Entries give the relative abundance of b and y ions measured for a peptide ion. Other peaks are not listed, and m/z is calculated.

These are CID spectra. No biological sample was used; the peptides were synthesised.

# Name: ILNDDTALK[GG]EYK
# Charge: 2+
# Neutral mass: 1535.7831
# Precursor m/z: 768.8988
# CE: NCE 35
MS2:
* 227.175 [3] <b2>
* 310.176 [14] <y2>
* 341.218 [5] <b3>
* 439.219 [19] <y3>
* 456.245 [7] <b4>
* 541.280 [3] <y8 2+>
* 571.272 [8] <b5>
* 598.793 [7] <y9 2+>
* 614.314 [2] <b10 2+>
* 655.815 [100] <y10 2+>
* 672.320 [5] <b6>
* 681.357 [46] <y4>
* 695.846 [3] <b11 2+>
* 712.357 [58] <y11 2+>
* 743.357 [10] <b7>
* 794.441 [31] <y5>
* 856.441 [11] <b8>
* 865.478 [24] <y6>
* 966.525 [30] <y7>
* 1081.552 [23] <y8>
* 1098.579 [18] <b9>
* 1196.579 [22] <y9>
* 1227.622 [12] <b10>
* 1310.622 [39] <y10>
* 1390.685 [9] <b11>

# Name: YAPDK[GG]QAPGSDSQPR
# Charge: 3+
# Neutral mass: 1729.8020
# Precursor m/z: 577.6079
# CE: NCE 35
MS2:
* 235.108 [18] <b2>
* 272.172 [6] <y2>
* 400.230 [2] <y3>
* 409.196 [2] <b6 2+>
* 422.201 [89] <y8 2+>
* 444.714 [32] <b7 2+>
* 447.187 [3] <b4>
* 457.720 [10] <y9 2+>
* 487.262 [7] <y4>
* 521.749 [5] <y10 2+>
* 565.267 [5] <b10 2+>
* 602.289 [5] <y5>
* 622.781 [4] <b11 2+>
* 642.818 [10] <y11 2+>
* 689.325 [5] <b5>
* 700.332 [3] <y12 2+>
* 730.326 [4] <b13 2+>
* 746.343 [6] <y7>
* 748.858 [100] <y13 2+>
* 784.377 [2] <y14 2+>
* 817.384 [4] <b6>
* 843.396 [43] <y8>
* 888.421 [30] <b7>

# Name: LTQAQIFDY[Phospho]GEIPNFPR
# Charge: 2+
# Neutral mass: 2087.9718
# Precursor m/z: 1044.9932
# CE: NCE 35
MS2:
* 419.240 [1] <y3>
* 630.336 [100] <y5>
* 655.377 [3] <b6>
* 743.420 [11] <y6>
* 802.446 [1] <b7>
* 872.462 [1] <y7>
* 917.473 [2] <b8>
* 929.484 [6] <y8>
* 937.927 [1] <y15 2+>
* 1160.502 [3] <b9>
* 1172.514 [2] <y9>
* 1217.524 [1] <b10>
* 1287.541 [4] <y10>
* 1346.566 [10] <b11>
* 1434.609 [11] <y11>
* 1459.651 [50] <b12>
* 1547.693 [3] <y12>
* 1817.815 [2] <b15>

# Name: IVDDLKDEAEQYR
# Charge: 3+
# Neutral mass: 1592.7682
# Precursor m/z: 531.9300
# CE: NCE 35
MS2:
* 213.160 [6] <b2>
* 466.241 [2] <y3>
* 519.746 [2] <y8 2+>
* 576.288 [5] <y9 2+>
* 595.283 [2] <y4>
* 633.802 [4] <y10 2+>
* 691.315 [100] <y11 2+>
* 740.849 [11] <y12 2+>

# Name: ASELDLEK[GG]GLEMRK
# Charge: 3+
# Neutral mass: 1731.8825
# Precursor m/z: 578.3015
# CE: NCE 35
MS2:
* 217.631 [2] <y3 2+>
* 288.119 [6] <b3>
* 338.694 [1] <y5 2+>
* 367.205 [3] <y6 2+>
* 401.203 [3] <b4>
* 434.254 [4] <y3>
* 488.274 [8] <y7 2+>
* 500.751 [2] <b8 2+>
* 516.230 [5] <b5>
* 552.795 [14] <y8 2+>
* 563.297 [7] <y4>
* 609.337 [28] <y9 2+>
* 629.314 [2] <b6>
* 650.325 [2] <b11 2+>
* 666.851 [62] <y10 2+>
* 676.381 [1] <y5>
* 715.845 [2] <b12 2+>
* 723.393 [70] <y11 2+>
* 733.403 [3] <y6>
* 758.357 [2] <b7>
* 787.914 [100] <y12 2+>
* 793.896 [3] <b13 2+>
* 831.430 [23] <y13 2+>

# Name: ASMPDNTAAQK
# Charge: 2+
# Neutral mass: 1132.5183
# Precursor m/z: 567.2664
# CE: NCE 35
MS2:
* 275.171 [2] <y2>
* 290.117 [3] <b3>
* 346.208 [3] <y3>
* 387.170 [1] <b4>
* 417.246 [4] <y4>
* 422.712 [93] <y8 2+>
* 488.232 [71] <y9 2+>
* 502.197 [1] <b5>
* 518.293 [3] <y5>
* 531.748 [7] <y10 2+>
* 632.336 [4] <y6>
* 717.287 [1] <b7>
* 747.363 [3] <y7>
* 788.324 [2] <b8>
* 844.416 [100] <y8>
* 859.361 [1] <b9>
* 975.456 [2] <y9>
* 987.420 [5] <b10>

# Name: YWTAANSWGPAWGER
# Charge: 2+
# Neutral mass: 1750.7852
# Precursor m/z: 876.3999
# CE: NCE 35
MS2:
* 304.162 [10] <y2>
* 350.150 [7] <b2>
* 361.183 [36] <y3>
* 451.198 [10] <b3>
* 479.730 [4] <y8 2+>
* 522.235 [7] <b4>
* 523.246 [6] <y9 2+>
* 547.262 [20] <y4>
* 593.272 [20] <b5>
* 615.786 [6] <y11 2+>
* 618.299 [8] <y5>
* 651.305 [7] <y12 2+>
* 701.829 [27] <y13 2+>
* 707.315 [13] <b6>
* 715.352 [52] <y6>
* 772.374 [100] <y7>
* 794.347 [31] <b7>
* 958.453 [50] <y8>
* 980.426 [23] <b8>
* 1037.448 [17] <b9>
* 1045.485 [20] <y9>
* 1159.528 [41] <y10>
* 1205.537 [4] <b11>
* 1230.565 [12] <y11>
* 1301.602 [13] <y12>
* 1391.617 [13] <b12>
* 1402.650 [22] <y13>
* 1448.638 [10] <b13>
* 1577.681 [8] <b14>
* 1588.729 [2] <y14>

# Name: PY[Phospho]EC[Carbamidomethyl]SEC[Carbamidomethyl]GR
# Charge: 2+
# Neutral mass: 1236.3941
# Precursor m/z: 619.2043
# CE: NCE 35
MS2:
* 232.140 [6] <y2>
* 261.110 [1] <y4 2+>
* 341.090 [59] <b2>
* 392.171 [42] <y3>
* 470.132 [37] <b3>
* 521.214 [21] <y4>
* 570.678 [12] <y8 2+>
* 608.246 [37] <y5>
* 630.163 [15] <b4>
* 717.195 [5] <b5>
* 768.276 [52] <y6>
* 846.238 [12] <b6>
* 897.319 [100] <y7>
* 1006.268 [3] <b7>
* 1063.290 [2] <b8>
* 1140.349 [33] <y8>

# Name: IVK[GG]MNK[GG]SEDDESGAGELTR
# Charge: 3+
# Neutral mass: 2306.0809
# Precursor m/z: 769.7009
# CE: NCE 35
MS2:
* 228.152 [1] <b3 2+>
* 276.167 [5] <y2>
* 323.680 [2] <y6 2+>
* 350.694 [1] <b5 2+>
* 352.190 [3] <y7 2+>
* 389.251 [17] <y3>
* 395.706 [3] <y8 2+>
* 455.298 [33] <b3>
* 460.228 [2] <y9 2+>
* 471.763 [8] <b6 2+>
* 515.279 [3] <b7 2+>
* 518.293 [13] <y4>
* 575.315 [76] <y5>
* 579.800 [15] <b8 2+>
* 586.338 [14] <b4>
* 637.314 [19] <b9 2+>
* 639.776 [7] <y12 2+>
* 646.352 [31] <y6>
* 683.292 [10] <y13 2+>
* 694.827 [29] <b10 2+>
* 700.381 [10] <b5>
* 703.373 [100] <y7>
* 759.349 [20] <b11 2+>
* 790.405 [86] <y8>
* 802.865 [34] <b12 2+>
* 804.361 [17] <y14 2+>
* 831.375 [22] <b13 2+>
* 861.382 [15] <y15 2+>
* 866.894 [47] <b14 2+>
* 895.405 [6] <b15 2+>
* 919.448 [29] <y9>
* 926.903 [69] <y16 2+>
* 942.519 [18] <b6>
* 959.926 [16] <b16 2+>
* 1016.468 [14] <b17 2+>
* 1029.551 [8] <b7>
* 1034.475 [21] <y10>
* 1047.971 [81] <y17 2+>
* 1066.992 [8] <b18 2+>
* 1097.506 [10] <y18 2+>
* 1149.502 [21] <y11>
* 1158.594 [4] <b8>
* 1273.620 [1] <b9>
* 1278.544 [10] <y12>
* 1365.576 [8] <y13>

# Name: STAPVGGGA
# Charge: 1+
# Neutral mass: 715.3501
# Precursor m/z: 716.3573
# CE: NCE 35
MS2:
* 261.119 [2] <y4>
* 456.245 [12] <b5>
* 457.241 [100] <y6>
* 513.267 [7] <b6>
* 528.278 [29] <y7>
* 570.288 [11] <b7>
* 627.310 [12] <b8>
* 629.325 [1] <y8>

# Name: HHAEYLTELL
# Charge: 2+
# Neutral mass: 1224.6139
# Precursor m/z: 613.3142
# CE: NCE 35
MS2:
* 245.186 [9] <y2>
* 374.229 [2] <y3>
* 376.180 [14] <b6 2+>
* 426.704 [5] <b7 2+>
* 475.276 [8] <y4>
* 491.225 [74] <b8 2+>
* 547.767 [100] <b9 2+>
* 588.360 [2] <y5>
* 638.268 [3] <b5>
* 751.424 [16] <y6>
* 852.400 [5] <b7>
* 981.442 [33] <b8>
* 1094.526 [4] <b9>

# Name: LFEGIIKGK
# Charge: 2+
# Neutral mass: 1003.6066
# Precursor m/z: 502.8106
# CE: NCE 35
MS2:
* 147.113 [4] <y1>
* 204.134 [6] <y2>
* 261.160 [38] <b2>
* 332.229 [10] <y3>
* 372.734 [7] <y7 2+>
* 390.202 [9] <b3>
* 429.758 [1] <b8 2+>
* 445.313 [26] <y4>
* 446.269 [42] <y8 2+>
* 447.224 [6] <b4>
* 558.397 [7] <y5>
* 560.308 [9] <b5>
* 615.419 [53] <y6>
* 673.392 [5] <b6>
* 744.461 [100] <y7>
* 801.487 [1] <b7>
* 858.508 [49] <b8>
* 891.530 [9] <y8>

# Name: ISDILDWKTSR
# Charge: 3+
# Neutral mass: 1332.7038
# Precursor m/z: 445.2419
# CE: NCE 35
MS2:
* 201.123 [14] <b2>
* 316.150 [4] <b3>
* 339.190 [48] <y5 2+>
* 363.199 [3] <y3>
* 396.704 [4] <y6 2+>
* 429.234 [3] <b4>
* 453.246 [8] <y7 2+>
* 491.294 [1] <y4>
* 509.788 [13] <y8 2+>
* 567.301 [89] <y9 2+>
* 610.817 [100] <y10 2+>
* 657.345 [7] <b6>
* 677.373 [2] <y5>

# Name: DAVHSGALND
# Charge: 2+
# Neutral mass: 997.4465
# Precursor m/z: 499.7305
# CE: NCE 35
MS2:
* 187.071 [5] <b2>
* 248.088 [32] <y2>
* 286.140 [4] <b3>
* 357.164 [1] <y7 2+>
* 361.172 [12] <y3>
* 376.190 [12] <b8 2+>
* 406.698 [5] <y8 2+>
* 423.199 [15] <b4>
* 432.209 [8] <y4>
* 433.212 [61] <b9 2+>
* 442.217 [7] <y9 2+>
* 489.230 [100] <y5>
* 510.231 [2] <b5>
* 567.252 [10] <b6>
* 576.262 [8] <y6>
* 638.289 [27] <b7>
* 713.321 [9] <y7>
* 751.373 [67] <b8>
* 812.390 [7] <y8>
* 865.416 [14] <b9>